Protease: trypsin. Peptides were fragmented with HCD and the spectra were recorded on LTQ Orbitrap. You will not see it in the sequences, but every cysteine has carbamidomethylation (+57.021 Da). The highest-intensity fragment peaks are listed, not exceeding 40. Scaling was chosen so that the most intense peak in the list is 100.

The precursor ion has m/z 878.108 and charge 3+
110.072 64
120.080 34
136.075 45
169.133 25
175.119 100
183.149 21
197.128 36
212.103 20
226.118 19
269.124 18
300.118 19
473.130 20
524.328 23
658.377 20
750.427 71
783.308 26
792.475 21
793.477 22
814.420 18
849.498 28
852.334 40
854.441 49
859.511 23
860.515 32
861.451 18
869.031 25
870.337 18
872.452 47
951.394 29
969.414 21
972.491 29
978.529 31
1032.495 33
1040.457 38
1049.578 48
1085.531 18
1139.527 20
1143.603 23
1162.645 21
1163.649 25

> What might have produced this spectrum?
1) [+42.0106]-MHQNTESVAVTETLAEVPEHVLR: 99%

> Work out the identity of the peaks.
175.12: y1; 524.33: y4; 750.43: y6; 849.50: y7; 978.53: y8; 1049.58: y9; 1162.65: y10; 783.31: b6; 870.34: b7; 969.41: b8; 1040.46: b9; 1139.53: b10; 852.33: b7-H2O; 951.39: b8-H2O; 169.13: internal VP-CO; 197.13: internal VP; 110.07: Imm-H; 1163.65: y10 isotope

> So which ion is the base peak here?
The peak at m/z 175.119 is the ion y1, which here means the last residue (R), charge 1+.

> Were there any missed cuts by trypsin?
No, none.

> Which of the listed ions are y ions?
y1, y4, y6, y7, y8, y9 and y10.

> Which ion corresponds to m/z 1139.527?
The signal at m/z 1139.527 corresponds to b10, namely the first 10 residues (MHQNTESVAV), charge 1+.